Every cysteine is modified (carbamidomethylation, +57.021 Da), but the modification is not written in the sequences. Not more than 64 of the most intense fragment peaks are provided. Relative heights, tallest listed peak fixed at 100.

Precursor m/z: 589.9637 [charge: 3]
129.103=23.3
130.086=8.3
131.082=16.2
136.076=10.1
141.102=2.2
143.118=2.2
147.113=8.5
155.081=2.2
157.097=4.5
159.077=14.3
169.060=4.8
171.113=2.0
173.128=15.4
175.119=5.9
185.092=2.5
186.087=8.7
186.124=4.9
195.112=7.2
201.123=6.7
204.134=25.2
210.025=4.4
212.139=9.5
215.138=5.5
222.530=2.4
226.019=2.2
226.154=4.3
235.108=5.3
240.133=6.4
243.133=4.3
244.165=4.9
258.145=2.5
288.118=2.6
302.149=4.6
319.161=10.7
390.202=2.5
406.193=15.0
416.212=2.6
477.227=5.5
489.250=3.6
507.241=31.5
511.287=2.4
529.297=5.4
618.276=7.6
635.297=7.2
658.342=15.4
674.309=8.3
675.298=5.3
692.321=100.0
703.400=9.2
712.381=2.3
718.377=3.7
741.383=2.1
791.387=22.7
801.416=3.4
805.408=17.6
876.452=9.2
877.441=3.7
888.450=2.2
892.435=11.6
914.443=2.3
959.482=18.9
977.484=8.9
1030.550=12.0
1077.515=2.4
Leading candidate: SAEKLEFATVGQTSDGK
Match confidence: almost certain
Elemental formula: C75H122N20O29; Calculated mass: 1766.8687 Da; Explained intensity: 79%; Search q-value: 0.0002; Species: Verticillium dahliae; Stretches of unproven order: S1-A2
Fragment ions: [(129.10, "y1-H2O+"), (130.09, "y1-NH3+"), (131.08, "a2+"), (147.11, "y1+"), (157.10, "VG internal"), (159.08, "b2+"), (173.13, "TV-CO internal"), (186.09, "GQ internal"), (186.12, "y2-H2O+"), (201.12, "TV internal"), (204.13, "y2+"), (215.14, "LE-CO internal"), (240.13, "EK-H2O internal"), (243.13, "LE internal"), (258.15, "EK internal"), (288.12, "b3+"), (319.16, "y3+"), (390.20, "LEF internal"), (406.19, "y4+"), (416.21, "b4+"), (489.25, "b9++"), (507.24, "y5+"), (511.29, "b5-H2O+"), (529.30, "b5+"), (618.28, "y6-NH3+"), (635.30, "y6+"), (658.34, "b6+"), (674.31, "y7-H2O+"), (675.30, "y7-NH3+"), (692.32, "y7+"), (791.39, "y8+"), (805.41, "b7+"), (876.45, "b8+"), (892.44, "y9+"), (959.48, "b9-H2O+"), (977.48, "b9+")]

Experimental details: The sample originates from Verticillium dahliae JR2. The sample: strain: JR2; material: mycelium; medium: simulated xylem medium; time: 2 days; extract: GFP pull-down eluate. Digestion enzyme: trypsin. The peptides were measured on Q Exactive HF. Fragment peaks have been charge-reduced to 1+ wherever their charge could be determined.